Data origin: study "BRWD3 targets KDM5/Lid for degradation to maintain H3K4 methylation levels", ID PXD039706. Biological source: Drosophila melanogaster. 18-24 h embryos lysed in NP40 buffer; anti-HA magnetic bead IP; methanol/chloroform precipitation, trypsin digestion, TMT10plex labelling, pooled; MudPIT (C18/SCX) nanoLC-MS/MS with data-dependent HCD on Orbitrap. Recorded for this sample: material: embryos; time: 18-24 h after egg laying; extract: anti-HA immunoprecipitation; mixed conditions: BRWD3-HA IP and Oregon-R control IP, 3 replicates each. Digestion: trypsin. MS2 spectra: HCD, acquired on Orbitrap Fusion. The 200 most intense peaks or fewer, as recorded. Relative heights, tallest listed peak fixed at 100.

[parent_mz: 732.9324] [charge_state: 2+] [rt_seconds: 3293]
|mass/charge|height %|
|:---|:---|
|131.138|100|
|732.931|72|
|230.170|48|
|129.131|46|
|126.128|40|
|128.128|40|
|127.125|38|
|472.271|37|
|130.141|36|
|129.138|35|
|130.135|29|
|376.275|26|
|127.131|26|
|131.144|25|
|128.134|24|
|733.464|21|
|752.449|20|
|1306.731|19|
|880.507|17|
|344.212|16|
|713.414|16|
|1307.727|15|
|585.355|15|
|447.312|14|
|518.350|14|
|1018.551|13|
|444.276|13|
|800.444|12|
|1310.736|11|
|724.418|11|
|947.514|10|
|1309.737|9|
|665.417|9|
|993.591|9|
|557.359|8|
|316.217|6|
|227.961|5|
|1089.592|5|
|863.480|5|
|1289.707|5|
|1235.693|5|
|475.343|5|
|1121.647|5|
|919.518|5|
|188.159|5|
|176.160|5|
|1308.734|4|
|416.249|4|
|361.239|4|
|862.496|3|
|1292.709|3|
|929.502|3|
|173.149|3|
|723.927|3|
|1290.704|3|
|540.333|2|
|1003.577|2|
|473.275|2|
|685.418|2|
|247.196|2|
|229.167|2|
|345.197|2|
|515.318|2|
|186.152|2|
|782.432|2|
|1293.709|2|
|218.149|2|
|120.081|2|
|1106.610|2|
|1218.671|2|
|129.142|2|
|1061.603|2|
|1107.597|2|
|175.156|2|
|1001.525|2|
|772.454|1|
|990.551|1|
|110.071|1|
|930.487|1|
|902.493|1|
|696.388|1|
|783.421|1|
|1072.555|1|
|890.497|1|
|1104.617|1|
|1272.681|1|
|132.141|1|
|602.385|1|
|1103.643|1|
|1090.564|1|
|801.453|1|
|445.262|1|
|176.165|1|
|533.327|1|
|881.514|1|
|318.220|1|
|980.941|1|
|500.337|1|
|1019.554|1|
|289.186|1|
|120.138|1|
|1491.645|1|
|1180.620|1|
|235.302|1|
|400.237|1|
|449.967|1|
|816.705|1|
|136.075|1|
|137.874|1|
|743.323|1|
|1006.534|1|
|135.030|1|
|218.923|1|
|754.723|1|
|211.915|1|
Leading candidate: [+229.1629]-NQIQSFAAK[+229.1629]
Est. probability: 0.99
Lower-ranked matches: none
Modifications: a TMT 6/10/11-plex tag on the N-terminus and a TMT 6/10/11-plex tag on K9
Precursor mass error: +0.0 ppm
Intensity explained: 83%
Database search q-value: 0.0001
From protein: LD36024p (Dmel\CG6398, Q9VX17)
Taxon: Drosophila melanogaster
Neutral mass: 1463.850 Da
Order not fixed by the main ion series: none
Assigned peaks: 120.081 is Imm-F; 126.128 is tag reporter; 127.125 is tag reporter; 127.131 is tag reporter; 128.128 is tag reporter; 128.134 is tag reporter; 129.131 is tag reporter; 129.138 is tag reporter; 129.142 is tag reporter; 130.135 is tag reporter; 130.141 is tag reporter; 131.138 is tag reporter; 131.144 is tag reporter; 132.141 is tag reporter iso1; 230.170 is intact tag; 316.217 is a1; 344.212 is b1; 376.275 is y1; 444.276 is a2; 447.312 is y2; 472.271 is b2; 473.275 is b2 iso1; 500.337 is y3-H2O; 518.350 is y3; 557.359 is a3; 585.355 is b3; 665.417 is y4; 685.418 is a4; 696.388 is b4-NH3; 713.414 is b4; 723.927 is precursor-H2O^2+; 724.418 is precursor-NH3^2+; 732.931 is precursor^2+; 752.449 is y5; 772.454 is a5; 782.432 is b5-H2O; 783.421 is b5-NH3; 800.444 is b5; 801.453 is b5 iso1; 862.496 is y6-H2O; 863.480 is y6-NH3; 880.507 is y6; 881.514 is y6 iso1; 919.518 is a6; 929.502 is b6-H2O; 930.487 is b6-NH3; 947.514 is b6; 990.551 is a7; 993.591 is y7; 1001.525 is b7-NH3; 1018.551 is b7; 1019.554 is b7 iso1; 1072.555 is b8-NH3; 1089.592 is b8; 1103.643 is y8-H2O; 1104.617 is y8-NH3; 1121.647 is y8